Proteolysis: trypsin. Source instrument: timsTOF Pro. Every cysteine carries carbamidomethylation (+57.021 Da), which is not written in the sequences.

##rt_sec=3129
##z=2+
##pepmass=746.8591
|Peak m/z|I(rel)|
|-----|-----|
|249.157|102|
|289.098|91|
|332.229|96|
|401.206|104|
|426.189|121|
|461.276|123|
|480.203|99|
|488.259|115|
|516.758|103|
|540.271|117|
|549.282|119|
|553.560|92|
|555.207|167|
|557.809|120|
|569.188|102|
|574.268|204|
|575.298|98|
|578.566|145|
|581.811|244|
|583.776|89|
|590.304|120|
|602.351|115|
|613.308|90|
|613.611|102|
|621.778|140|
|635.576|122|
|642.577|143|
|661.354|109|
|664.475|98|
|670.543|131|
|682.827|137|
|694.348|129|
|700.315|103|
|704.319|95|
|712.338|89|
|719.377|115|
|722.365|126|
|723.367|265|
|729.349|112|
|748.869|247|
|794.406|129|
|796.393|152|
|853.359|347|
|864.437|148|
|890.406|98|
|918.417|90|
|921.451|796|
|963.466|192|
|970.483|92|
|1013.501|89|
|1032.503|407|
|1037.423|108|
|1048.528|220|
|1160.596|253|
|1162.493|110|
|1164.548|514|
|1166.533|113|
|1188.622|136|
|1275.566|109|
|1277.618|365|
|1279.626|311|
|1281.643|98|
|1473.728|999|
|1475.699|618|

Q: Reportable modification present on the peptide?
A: No reportable modification.

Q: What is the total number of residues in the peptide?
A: Number of residues: 14.

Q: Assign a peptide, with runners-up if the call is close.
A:
1. SQLDQGAAFDELAK	99%

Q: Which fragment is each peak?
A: {"b4-H2O": 426.189, "y10-NH3^2": 516.758, "y11-NH3^2": 574.268, "y5": 575.298, "y13-H2O^2": 694.348, "b7": 700.315, "y6": 722.365, "y8": 864.437, "b9": 918.417, "y9": 921.451, "y10-NH3": 1032.503, "b11": 1162.493, "y11": 1164.548, "b12": 1275.566, "y12": 1277.618}

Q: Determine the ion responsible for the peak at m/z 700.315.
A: The signal at m/z 700.315 is annotated b7: the first 7 residues (SQLDQGA), charge 1+.

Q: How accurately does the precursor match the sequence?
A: Since the calculated m/z is 746.8675, the error works out to -11.3 ppm.

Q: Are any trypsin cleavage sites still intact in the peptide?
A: It has none.